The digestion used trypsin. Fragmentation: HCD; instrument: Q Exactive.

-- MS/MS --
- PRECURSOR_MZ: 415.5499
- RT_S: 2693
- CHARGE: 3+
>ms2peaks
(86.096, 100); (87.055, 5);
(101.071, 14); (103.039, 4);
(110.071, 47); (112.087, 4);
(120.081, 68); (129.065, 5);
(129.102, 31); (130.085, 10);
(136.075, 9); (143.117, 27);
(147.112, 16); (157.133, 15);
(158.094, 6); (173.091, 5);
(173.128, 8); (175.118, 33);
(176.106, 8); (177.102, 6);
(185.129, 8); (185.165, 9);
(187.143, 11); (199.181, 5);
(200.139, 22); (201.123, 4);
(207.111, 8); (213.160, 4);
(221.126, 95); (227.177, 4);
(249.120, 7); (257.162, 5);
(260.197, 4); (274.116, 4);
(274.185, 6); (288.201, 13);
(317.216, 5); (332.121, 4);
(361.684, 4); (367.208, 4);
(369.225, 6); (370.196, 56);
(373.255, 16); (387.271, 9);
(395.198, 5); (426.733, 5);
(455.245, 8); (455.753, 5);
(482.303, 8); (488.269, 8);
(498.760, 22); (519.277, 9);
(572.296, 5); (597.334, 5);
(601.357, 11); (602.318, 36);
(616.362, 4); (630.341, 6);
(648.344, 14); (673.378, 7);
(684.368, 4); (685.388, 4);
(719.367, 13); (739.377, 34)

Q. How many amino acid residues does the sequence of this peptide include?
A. Length: 11 residues.

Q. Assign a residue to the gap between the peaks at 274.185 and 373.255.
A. Here the gap is 99.070, a match for valine (V) with its residue mass of 99.068.

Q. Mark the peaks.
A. y(1) = 175.118, y(2) = 274.185, y(3) = 373.255, y(5) = 602.318, y(6) = 739.377, y(6)^2 = 370.196, y(7)^2 = 426.733, y(8)^2 = 455.245, y(9)^2 = 498.760, y(10)^2 = 572.296, b(2) = 249.120, y(1)-NH3 = 158.094, y(2)-NH3 = 257.162, y(6)-NH3^2 = 361.684, a(2) = 221.126, SGIH internal = 395.198, immonium L/I = 86.096, immonium N = 87.055, immonium H = 110.071, immonium R-NH3 = 112.087, immonium F = 120.081

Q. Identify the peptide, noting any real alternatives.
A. TFSGIHNDVVR
Conf.: 99%
Alternatives: none found

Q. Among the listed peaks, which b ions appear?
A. b2.